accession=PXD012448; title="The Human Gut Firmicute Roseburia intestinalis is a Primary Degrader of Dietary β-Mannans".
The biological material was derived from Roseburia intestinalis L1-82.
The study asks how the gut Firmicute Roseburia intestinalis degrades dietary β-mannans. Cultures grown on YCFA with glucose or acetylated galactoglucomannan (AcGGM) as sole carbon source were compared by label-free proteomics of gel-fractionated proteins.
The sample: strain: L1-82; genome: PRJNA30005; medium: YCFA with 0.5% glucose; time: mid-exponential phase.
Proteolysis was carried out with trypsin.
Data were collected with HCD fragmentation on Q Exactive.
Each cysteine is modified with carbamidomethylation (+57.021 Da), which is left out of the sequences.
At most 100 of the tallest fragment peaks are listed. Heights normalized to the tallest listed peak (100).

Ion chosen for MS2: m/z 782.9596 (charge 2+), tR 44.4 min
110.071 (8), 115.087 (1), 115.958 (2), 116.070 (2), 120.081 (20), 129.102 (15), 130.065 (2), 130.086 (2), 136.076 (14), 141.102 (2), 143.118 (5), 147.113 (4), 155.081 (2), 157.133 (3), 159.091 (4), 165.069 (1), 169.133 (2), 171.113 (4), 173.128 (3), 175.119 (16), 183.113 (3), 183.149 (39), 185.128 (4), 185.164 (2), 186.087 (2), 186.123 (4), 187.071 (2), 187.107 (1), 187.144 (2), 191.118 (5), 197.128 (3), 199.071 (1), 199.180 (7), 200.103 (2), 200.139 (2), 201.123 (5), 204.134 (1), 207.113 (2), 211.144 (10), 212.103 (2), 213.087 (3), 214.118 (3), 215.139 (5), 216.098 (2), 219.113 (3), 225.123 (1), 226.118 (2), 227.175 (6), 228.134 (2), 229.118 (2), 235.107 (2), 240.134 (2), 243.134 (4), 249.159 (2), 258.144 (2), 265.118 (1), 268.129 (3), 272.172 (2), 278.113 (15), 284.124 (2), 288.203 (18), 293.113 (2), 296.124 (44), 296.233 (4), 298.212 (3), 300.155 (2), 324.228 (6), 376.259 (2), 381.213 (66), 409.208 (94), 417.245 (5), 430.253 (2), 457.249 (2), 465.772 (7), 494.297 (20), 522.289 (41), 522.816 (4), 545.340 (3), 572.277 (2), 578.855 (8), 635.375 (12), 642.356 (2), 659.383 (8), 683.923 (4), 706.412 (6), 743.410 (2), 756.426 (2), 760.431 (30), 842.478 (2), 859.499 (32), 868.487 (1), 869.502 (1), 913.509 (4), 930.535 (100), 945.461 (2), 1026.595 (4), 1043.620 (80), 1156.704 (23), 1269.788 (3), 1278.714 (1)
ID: [Gln->pyro-Glu]-QSPIIIAVTNKELR - confident, 99%
PTMs: cyclisation to pyroglutamate on the N-terminus; Error: +4.0 ppm; Matched intensity: 83%; Bonds covered: 12 of 13; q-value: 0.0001
Annotated peaks:
| m/z | ion |
|---|---|
| 143.118 | internal AV-CO |
| 157.133 | internal IA-CO |
| 171.113 | internal AV |
| 173.128 | internal VT-CO |
| 175.119 | y1 |
| 183.113 | internal VT-H2O |
| 183.149 | internal PI-CO |
| 185.128 | internal IA |
| 199.071 | b2 |
| 199.180 | internal II-CO |
| 201.123 | internal VT |
| 211.144 | internal PI |
| 215.139 | internal EL-CO |
| 216.098 | internal TN |
| 225.123 | internal EL-H2O |
| 227.175 | internal II |
| 240.134 | internal KE-H2O |
| 243.134 | internal EL |
| 258.144 | internal KE |
| 268.129 | a3 |
| 278.113 | b3-H2O |
| 288.203 | y2 |
| 296.124 | b3 |
| 298.212 | internal IIA |
| 324.228 | internal PII |
| 381.213 | a4 |
| 409.208 | b4 |
| 417.245 | y3 |
| 430.253 | y7(2+) |
| 465.772 | y8(2+) |
| 494.297 | a5 |
| 522.289 | b5 |
| 545.340 | y4 |
| 578.855 | y10(2+) |
| 635.375 | b6 |
| 642.356 | y5-NH3 |
| 659.383 | y5 |
| 683.923 | y12(2+) |
| 706.412 | b7 |
| 743.410 | y6-NH3 |
| 760.431 | y6 |
| 842.478 | y7-NH3 |
| 859.499 | y7 |
| 913.509 | y8-NH3 |
| 930.535 | y8 |
| 1026.595 | y9-NH3 |
| 1043.620 | y9 |
| 1156.704 | y10 |
| 1269.788 | y11 |